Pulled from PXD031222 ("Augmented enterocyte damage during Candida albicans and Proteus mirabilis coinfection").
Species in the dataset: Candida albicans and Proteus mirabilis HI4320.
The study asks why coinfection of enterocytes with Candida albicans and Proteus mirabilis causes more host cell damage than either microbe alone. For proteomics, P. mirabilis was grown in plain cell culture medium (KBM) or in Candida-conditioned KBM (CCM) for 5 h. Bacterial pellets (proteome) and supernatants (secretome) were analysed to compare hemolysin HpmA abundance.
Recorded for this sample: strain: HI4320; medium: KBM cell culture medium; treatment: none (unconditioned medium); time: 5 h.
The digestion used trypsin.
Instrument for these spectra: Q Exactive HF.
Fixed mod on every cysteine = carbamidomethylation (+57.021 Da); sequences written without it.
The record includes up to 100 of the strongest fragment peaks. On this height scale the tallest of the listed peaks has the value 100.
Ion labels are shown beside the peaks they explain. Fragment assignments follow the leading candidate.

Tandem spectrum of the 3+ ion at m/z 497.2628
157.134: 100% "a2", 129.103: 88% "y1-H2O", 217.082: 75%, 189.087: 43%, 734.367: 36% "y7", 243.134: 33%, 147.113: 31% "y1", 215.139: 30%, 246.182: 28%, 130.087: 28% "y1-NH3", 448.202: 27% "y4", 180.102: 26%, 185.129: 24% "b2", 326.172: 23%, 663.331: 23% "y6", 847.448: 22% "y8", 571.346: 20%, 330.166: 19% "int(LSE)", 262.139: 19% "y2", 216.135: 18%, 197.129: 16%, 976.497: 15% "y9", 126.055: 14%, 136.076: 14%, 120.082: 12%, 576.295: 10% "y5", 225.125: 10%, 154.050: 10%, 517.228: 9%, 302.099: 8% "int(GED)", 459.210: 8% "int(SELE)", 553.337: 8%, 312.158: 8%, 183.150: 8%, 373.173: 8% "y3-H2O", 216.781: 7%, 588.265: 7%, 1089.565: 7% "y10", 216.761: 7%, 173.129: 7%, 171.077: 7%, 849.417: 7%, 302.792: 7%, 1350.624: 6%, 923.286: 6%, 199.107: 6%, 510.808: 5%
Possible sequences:
1) ALSELEIASKGEDK (0.99)
Modifications: none; Calculated monoisotopic mass: 1488.7672 Da; Error: -0.4 ppm; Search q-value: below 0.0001; Species: Proteus mirabilis; Neutral mass: 1488.767 Da; Stretches of unproven order: A1-L2, S3-E4, G11-E12